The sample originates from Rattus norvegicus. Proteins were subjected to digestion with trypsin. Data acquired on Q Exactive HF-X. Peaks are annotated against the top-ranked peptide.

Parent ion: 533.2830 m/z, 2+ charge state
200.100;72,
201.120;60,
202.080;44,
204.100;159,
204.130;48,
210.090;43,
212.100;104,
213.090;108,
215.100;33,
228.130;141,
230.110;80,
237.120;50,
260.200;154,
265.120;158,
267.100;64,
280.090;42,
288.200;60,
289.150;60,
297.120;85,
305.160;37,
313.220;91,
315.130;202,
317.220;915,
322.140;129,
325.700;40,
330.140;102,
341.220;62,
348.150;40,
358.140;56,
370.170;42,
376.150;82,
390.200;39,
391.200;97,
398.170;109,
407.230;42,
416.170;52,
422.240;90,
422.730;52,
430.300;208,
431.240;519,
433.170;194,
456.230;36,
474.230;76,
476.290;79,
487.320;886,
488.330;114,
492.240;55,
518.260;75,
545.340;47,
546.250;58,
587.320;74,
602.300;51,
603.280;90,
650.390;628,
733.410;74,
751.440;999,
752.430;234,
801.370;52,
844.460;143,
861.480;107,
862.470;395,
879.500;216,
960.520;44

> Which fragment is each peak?
260.200: y2 | 317.220: y3 | 430.300: y4 | 487.320: y5 | 650.390: y6 | 325.700: y6^2 | 751.440: y7 | 879.500: y8 | 315.130: b3 | 416.170: b4 | 733.410: y7-18 | 861.480: y8-18 | 862.470: y8-17 | 431.240: y8-18^2 | 297.120: b3-18 | 398.170: b4-18 | 265.120: int. TY | 322.140: int. TYG | 341.220: int. GIGL | 391.200: int. YGIG

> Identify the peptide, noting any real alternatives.
1. DAQTYGIGLK (confidence 0.99)

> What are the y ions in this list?
y2, y3, y4, y5, y6, y7 and y8.

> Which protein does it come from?
Electron transfer flavoprotein-ubiquinone oxidoreductase, mitochondrial (Etfdh, Q6UPE1), residues 266 to 275.

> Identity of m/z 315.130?
mz=315.130; ion=b3; description=the first 3 residues (DAQ), charge 1+

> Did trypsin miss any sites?
Missed sites: 0.